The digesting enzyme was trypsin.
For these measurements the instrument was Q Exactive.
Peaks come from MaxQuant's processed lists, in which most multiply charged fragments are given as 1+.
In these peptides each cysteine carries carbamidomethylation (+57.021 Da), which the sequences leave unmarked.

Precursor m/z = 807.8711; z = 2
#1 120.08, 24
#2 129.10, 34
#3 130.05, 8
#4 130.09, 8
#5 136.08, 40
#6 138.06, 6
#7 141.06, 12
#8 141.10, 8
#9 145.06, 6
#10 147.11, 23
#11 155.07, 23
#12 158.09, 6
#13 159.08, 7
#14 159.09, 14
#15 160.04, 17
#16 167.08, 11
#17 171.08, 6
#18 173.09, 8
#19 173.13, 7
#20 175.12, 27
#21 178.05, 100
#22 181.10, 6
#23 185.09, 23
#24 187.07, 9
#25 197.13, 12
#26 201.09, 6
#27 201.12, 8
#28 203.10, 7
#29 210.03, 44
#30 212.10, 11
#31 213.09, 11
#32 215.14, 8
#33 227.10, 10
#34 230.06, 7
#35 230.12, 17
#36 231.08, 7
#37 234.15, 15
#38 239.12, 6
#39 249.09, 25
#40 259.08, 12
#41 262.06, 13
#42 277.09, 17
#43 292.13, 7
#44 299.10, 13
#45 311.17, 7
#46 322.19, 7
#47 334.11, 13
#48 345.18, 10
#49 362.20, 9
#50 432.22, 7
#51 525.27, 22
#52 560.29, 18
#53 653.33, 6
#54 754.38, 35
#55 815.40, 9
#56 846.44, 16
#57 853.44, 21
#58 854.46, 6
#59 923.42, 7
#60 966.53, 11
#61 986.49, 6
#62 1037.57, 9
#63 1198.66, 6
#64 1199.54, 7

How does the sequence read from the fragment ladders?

The precursor is at m/z 807.8711, its charge is 2+, and its neutral mass is 1613.728 Da.

The y-ion series, read from the C-terminus, with a start of 19.018 (water plus a proton):
y1 147.11: +128.09 = K
y2 234.15: +87.04 = S
y3 362.20: +128.05 = Q
y4 525.27: +163.07 = Y
y5 653.33: +128.06 = Q
y6 754.38: +101.05 = T
y7 853.44: +99.06 = V
y8 966.53: +113.09 = L/I
y9 1037.57: +71.04 = A
From the last y ion to the intact peptide (MH+): 577.16 = a gap, not read here

The b ions, taken from the N-terminus, build up from a proton (1.007):
b2 277.09: +276.08 = possibly E + M(+15.99) (order not shown)
b3 334.11: +57.02 = G

Given the precursor mass, the b ion at 334.11 and the y ion at 1037.57 break bonds that are 244.06 apart: possibly D + E (order not shown)

That gives [gap 276.08]G[gap 244.06]ALVTQYQSK; these steps do not settle the rest. L is written for L/I.

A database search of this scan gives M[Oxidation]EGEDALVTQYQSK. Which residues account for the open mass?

276.08: M[Oxidation]E, 276.078 by calculation
244.06: ED, 244.070 by calculation
Calculated mass 1613.724 Da; observed 1613.728 Da.

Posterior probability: 99%
What each peak is:
ion	m/z
y1-H2O	129.10
y1-NH3	130.09
Imm-Y	136.08
y1	147.11
b2-CH4SO	213.09
y2	234.15
a2	249.09
b2-H2O	259.08
b2	277.09
b3	334.11
y3-NH3	345.18
y3	362.20
y4	525.27
y5	653.33
y6	754.38
y7	853.44
y8	966.53
y9	1037.57